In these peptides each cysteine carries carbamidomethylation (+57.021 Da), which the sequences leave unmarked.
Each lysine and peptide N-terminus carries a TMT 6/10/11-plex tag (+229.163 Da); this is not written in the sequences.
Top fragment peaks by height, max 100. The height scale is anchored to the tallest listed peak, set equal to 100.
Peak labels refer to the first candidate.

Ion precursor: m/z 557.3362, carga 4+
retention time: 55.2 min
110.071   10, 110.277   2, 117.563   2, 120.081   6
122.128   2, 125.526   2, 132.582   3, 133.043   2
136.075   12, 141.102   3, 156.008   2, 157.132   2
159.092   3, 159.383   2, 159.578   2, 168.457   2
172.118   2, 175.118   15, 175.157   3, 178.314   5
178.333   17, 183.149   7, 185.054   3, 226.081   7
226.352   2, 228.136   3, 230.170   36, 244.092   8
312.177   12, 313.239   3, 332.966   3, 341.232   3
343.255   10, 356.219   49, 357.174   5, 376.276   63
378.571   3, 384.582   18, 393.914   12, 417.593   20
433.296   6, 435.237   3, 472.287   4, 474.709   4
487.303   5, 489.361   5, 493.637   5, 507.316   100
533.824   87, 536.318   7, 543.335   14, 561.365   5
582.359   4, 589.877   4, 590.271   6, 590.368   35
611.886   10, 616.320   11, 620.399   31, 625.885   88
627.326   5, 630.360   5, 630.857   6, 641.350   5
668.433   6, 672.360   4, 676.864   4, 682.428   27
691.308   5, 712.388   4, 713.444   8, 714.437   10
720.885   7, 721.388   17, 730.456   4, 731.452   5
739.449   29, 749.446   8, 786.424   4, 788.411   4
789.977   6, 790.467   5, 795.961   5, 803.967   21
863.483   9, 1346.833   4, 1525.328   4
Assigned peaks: y1 376.276; y2 507.316; y3 620.399; y4 749.446; y5 863.483; b1 343.255; b5^2 533.824; b5^3 356.219; b6^2 590.368; b6^3 393.914; b7^2 625.885; b7^3 417.593; b8^2 682.428; b9^2 739.449; b10^2 803.967; b10^3 536.318; int(NE-H2O) 226.081; int(IN) 228.136; int(NE) 244.092; int(INE) 357.174; Imm-H 110.071; whole tag 230.170
Candidate peptides:
- LHKNDIAINELMK (prob. 99%)
Modifications: only the fixed ones
Chemical formula: C91[13C]12H175N22[15N]3O26S
Monoisotopic mass: 2225.3174 Da
Precursor error: -0.8 ppm
Share of listed intensity explained: 65%
Protein match: 26S proteasome non-ATPase regulatory subunit 7 (PSMD7, P51665)
Organism: Homo sapiens
Observed mass: 2225.316 Da
Residues the ladder does not order: H2-D5

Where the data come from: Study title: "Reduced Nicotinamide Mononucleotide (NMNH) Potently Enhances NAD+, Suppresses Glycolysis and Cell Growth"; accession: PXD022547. Sample from Homo sapiens. Experimental condition: material: cultured cells. The enzyme used for digestion was trypsin. Tandem mass spectra were obtained on Orbitrap Fusion Lumos by means of HCD fragmentation.